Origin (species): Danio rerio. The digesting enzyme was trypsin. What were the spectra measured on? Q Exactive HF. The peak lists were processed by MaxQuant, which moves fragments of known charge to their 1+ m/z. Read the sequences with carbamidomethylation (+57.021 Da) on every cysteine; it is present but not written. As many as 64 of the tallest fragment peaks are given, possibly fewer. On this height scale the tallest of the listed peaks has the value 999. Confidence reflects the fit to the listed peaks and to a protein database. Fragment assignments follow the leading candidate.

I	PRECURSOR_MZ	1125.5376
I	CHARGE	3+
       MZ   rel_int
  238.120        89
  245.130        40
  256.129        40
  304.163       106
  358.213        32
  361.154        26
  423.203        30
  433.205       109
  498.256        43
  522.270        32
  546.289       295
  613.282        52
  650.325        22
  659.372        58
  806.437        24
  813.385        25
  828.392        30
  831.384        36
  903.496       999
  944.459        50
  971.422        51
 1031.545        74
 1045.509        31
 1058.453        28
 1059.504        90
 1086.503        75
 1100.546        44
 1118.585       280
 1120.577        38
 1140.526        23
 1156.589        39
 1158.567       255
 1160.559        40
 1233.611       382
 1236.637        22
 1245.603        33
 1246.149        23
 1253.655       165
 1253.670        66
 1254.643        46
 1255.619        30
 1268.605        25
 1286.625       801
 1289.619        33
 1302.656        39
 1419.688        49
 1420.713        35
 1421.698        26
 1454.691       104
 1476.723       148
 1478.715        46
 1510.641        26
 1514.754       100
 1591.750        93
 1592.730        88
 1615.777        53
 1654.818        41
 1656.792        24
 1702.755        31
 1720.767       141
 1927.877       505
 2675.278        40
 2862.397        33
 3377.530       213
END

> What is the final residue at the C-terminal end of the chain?
Arginine, R.

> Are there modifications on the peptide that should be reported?
No, none.

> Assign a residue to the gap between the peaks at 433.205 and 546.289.
Gap 113.084: leucine or isoleucine (L/I), residue mass 113.084.

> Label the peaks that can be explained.
y2 +ER (304.163), y3 +E (433.205), y4 +L (546.289), y5 +I (659.372), y6 +F (806.437), y7 +P (903.496), y8 +Q (1031.545), y9 +S (1118.585), y10 +D (1233.611), y11 +W (1419.688), y12 +G (1476.723), y13 +D (1591.750), y14 +E (1720.767), b3 +TVC (361.154), b7 (831.384), b8 +L (944.459), b9 +D (1059.504), b10 +V (1158.567), b11 +Q (1286.625), b13 +PA (1454.691), b15 +SI (1654.818), y14-H2O (1702.755), b7-H2O (813.385), b11-H2O (1268.605), PAS-H2O internal (238.120), PF internal (245.130), PAS internal (256.129), PFI internal (358.213), PASIE internal (498.256), PASIED internal (613.282)

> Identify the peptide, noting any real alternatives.
TVCIYGHLDVQPASIEDGWDSQPFILEER
Confidence in the match: 99%

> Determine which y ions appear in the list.
y2, y3, y4, y5, y6, y7, y8, y9, y10, y11, y12, y13 and y14.

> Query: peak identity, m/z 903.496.
The peak at m/z 903.496 belongs to y7, i.e. the last 7 residues (PFILEER), charge 1+.

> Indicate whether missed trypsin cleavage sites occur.
No site was missed.

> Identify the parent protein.
Cytosolic non-specific dipeptidase isoform X1 (cndp2, A0AC58HXJ6), residues 93 to 121.